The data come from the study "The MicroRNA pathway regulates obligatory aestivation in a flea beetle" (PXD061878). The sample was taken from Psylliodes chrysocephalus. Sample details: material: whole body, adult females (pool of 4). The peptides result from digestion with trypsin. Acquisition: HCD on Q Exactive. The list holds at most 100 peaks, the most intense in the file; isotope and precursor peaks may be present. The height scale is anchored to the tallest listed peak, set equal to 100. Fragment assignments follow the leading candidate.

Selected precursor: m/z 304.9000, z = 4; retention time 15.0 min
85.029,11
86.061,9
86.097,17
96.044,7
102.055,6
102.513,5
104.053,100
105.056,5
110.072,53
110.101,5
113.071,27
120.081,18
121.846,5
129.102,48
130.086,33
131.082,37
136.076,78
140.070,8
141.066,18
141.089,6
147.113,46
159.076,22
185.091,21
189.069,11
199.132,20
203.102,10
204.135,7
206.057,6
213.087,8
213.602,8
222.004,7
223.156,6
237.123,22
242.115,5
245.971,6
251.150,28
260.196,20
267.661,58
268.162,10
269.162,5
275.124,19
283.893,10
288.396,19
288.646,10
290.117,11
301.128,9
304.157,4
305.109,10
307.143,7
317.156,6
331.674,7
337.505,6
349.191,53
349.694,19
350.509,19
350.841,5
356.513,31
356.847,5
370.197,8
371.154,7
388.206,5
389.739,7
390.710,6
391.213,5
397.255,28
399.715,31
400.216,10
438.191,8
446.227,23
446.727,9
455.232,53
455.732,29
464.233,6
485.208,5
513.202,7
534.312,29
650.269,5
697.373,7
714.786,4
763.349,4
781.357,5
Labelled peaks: 147.113 -> y1 +K; 260.196 -> y2 +L; 397.255 -> y3 +H; 199.132 -> y3++; 534.312 -> y4 +H; 267.661 -> y4++; 697.373 -> y5 +Y; 349.191 -> y5++; 399.715 -> y6++ +T; 464.233 -> y7++ +E; 189.069 -> b2 +MG; 290.117 -> b3 +T; 129.102 -> y1-H2O; 130.086 -> y1-NH3; 390.710 -> y6-H2O++; 455.232 -> y7-H2O++; 131.082 -> internal GT-CO; 141.066 -> internal GT-H2O; 159.076 -> internal GT; 223.156 -> internal HL-CO; 251.150 -> internal HL; 275.124 -> internal HH; 301.128 -> internal YH; 388.206 -> internal HHL; 438.191 -> internal YHH; 86.097 -> immonium L/I; 102.055 -> immonium E; 104.053 -> immonium M; 110.072 -> immonium H; 136.076 -> immonium Y; 105.056 -> immonium M M+1; 268.162 -> y4++ M+1; 349.694 -> y5++ M+1; 391.213 -> y6-H2O++ M+1; 400.216 -> y6++ M+1; 455.732 -> y7-H2O++ M+1
Candidates:
1. MGTETYHHLK, 0.99
Formula: C53H81N15O16S | Monoisotopic mass: 1215.5706 Da | Precursor error: +0.2 ppm | Matched intensity: 69% | Backbone bonds with an ion: 8 of 9 | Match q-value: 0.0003 | From protein: Enolase (PSYICH_LOCUS12029, A0A9P0GK15) | Protein positions: 250-259 | Species: Psylliodes chrysocephalus | Neutral mass: 1215.571 Da | Order taken from the database: M1-G2